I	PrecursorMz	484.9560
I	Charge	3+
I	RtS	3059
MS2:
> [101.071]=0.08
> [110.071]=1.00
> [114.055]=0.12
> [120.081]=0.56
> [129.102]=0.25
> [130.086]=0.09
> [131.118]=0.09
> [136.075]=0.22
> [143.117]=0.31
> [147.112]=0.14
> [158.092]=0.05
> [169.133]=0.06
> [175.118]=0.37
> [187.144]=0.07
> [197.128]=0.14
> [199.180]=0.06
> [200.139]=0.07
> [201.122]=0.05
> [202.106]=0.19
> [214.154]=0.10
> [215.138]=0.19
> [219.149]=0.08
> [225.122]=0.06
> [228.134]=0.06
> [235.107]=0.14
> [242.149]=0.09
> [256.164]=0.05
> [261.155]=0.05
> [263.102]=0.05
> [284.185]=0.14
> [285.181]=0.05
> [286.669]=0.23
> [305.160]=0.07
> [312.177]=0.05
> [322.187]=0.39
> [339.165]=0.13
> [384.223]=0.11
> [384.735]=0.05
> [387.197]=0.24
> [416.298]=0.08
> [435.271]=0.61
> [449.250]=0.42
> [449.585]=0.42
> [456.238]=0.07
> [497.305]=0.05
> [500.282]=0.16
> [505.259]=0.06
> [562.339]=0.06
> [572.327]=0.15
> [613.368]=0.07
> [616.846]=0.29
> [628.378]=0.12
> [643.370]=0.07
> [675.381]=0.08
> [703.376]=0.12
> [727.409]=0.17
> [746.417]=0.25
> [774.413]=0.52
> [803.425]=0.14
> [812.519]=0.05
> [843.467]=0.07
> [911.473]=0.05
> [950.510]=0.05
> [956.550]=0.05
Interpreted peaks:
147.112 y1
416.298 y3
628.378 y5
843.467 y7
956.550 y8
242.149 b2
384.223 b4
497.305 b5
129.102 y1-H2O
130.086 y1-NH3
200.139 y3-NH3++
143.117 a1
214.154 a2
ID: [Carbamidomethyl]-IAAAILNTPDLRK - 35%
Measured neutral mass: 1451.846 Da

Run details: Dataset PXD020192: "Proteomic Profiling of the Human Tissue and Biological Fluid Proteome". The sample comes from Homo sapiens. Sample details: material: frontal cortex; clinical group: normal. For digestion, trypsin was used. Run on Q Exactive HF, fragmented with HCD.